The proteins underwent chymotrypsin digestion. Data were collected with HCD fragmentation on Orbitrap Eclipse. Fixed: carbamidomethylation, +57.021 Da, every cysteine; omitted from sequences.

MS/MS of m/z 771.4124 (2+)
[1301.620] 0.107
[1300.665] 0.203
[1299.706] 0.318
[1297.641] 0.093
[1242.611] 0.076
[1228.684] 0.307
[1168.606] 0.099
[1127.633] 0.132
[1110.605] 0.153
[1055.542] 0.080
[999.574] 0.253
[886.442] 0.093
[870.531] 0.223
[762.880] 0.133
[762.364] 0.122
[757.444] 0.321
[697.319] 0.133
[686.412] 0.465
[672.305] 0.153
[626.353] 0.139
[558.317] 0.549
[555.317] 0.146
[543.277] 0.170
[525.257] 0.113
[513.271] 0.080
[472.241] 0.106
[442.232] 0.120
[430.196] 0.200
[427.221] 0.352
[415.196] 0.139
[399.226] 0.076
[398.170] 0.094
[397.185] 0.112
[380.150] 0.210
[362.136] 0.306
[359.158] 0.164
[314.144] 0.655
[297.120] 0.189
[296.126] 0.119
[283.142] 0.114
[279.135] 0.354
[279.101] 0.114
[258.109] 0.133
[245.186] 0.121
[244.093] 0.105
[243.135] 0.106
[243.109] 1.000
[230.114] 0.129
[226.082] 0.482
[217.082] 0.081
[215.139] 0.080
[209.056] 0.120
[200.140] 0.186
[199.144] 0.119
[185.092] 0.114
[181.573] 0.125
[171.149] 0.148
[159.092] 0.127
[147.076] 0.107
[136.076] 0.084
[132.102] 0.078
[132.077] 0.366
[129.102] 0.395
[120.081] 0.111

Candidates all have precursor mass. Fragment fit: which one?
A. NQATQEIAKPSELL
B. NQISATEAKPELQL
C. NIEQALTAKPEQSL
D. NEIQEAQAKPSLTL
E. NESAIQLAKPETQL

Choice A, NQATQEIAKPSELL. A count of matched b and y ions gives 16 for A, 4 for B, 1 for C, 2 for D and 2 for E.

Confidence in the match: 0.99
Peak assignments: 132.102 [y1]; 185.092 [int(PS)]; 200.140 [int(AK)]; 215.139 [int(EI-CO)]; 217.082 [int(SE)]; 226.082 [b2-NH3]; 230.114 [int(TQ)]; 243.109 [b2]; 243.135 [int(EI)]; 245.186 [y2]; 258.109 [int(QE)]; 297.120 [b3-NH3]; 314.144 [b3]; 359.158 [int(TQE)]; 397.185 [b4-H2O]; 398.170 [b4-NH3]; 415.196 [b4]; 427.221 [int(PSEL)]; 430.196 [int(ATQE)]; 442.232 [int(QEIA)]; 472.241 [int(TQEI)]; 555.317 [y10-H2O^2+]; 558.317 [y5]; 672.305 [b6]; 686.412 [y6]; 757.444 [y7]; 870.531 [y8]; 999.574 [y9]; 1110.605 [y10-NH3]; 1127.633 [y10]; 1168.606 [b11]; 1228.684 [y11]; 1297.641 [b12]; 1299.706 [y12]